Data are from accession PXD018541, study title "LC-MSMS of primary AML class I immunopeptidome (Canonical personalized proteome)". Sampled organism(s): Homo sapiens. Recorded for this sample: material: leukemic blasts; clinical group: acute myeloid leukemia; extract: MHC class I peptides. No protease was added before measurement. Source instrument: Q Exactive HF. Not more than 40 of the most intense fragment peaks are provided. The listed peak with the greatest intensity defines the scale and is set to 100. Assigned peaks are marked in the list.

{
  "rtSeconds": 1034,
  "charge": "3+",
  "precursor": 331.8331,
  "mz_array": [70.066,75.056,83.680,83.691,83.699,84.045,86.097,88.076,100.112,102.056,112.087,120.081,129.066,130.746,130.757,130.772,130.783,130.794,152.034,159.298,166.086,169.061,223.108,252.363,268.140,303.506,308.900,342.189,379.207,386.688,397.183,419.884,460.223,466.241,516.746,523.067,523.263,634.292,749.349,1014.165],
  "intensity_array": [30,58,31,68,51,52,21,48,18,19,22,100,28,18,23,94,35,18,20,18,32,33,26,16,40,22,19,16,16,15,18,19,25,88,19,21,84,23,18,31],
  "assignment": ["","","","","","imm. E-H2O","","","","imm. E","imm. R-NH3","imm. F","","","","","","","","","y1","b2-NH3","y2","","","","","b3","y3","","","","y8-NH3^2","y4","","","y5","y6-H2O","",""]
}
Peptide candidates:
* GQREGSRGF, confident
Modifications: none
Chemical formula: C40H64N16O14
Calculated mass: 992.4788 Da
Share of listed intensity explained: 40%
Protein: Nucleolar RNA helicase 2 (DDX21, Q9NR30)
Observed mass: 992.477 Da
Residues whose order the peaks leave open: G1-R3